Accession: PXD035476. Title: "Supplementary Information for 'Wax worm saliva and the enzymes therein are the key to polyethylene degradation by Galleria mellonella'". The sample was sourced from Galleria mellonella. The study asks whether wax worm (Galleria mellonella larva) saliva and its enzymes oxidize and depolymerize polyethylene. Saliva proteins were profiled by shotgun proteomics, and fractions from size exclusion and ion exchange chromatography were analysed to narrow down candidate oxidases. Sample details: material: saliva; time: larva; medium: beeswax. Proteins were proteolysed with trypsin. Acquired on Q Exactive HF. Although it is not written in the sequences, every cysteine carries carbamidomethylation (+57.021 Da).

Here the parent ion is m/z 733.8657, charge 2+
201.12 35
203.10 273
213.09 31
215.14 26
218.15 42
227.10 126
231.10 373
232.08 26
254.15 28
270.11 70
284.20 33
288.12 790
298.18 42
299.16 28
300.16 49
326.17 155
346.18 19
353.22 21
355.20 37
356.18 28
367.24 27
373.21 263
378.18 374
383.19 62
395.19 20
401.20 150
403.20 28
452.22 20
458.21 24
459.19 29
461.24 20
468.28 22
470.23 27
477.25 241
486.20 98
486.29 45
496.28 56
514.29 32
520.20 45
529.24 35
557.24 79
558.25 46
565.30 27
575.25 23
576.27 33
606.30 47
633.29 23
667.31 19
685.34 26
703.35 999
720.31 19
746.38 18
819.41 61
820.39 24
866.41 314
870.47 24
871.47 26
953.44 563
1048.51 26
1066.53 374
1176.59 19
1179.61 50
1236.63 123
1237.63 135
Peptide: TEGLLSYPEVCAK (confident, 99%)
Elemental formula: C64H103N15O22S; Calculated mass: 1465.7123 Da; Error: +3.1 ppm; Share of listed intensity explained: 88%
Annotated peaks:
y(2)-NH3	201.12
a(2)	203.10
b(2)-H2O	213.09
y(2)	218.15
int PE	227.10
b(2)	231.10
int CA	232.08
b(3)-H2O	270.11
int GLL	284.20
b(3)	288.12
int EGL	300.16
int PEV	326.17
a(4)	373.21
y(3)	378.18
b(4)-H2O	383.19
b(4)	401.20
int LSYP	461.24
y(4)	477.25
int PEVC	486.20
a(5)	486.29
b(5)-H2O	496.28
b(5)	514.29
int PEVCA	557.24
y(5)	606.30
y(6)-H2O	685.34
y(6)	703.35
b(7)-H2O	746.38
y(7)	866.41
y(8)	953.44
y(9)-H2O	1048.51
y(9)	1066.53
y(10)	1179.61
y(11)	1236.63
y(11) M+1	1237.63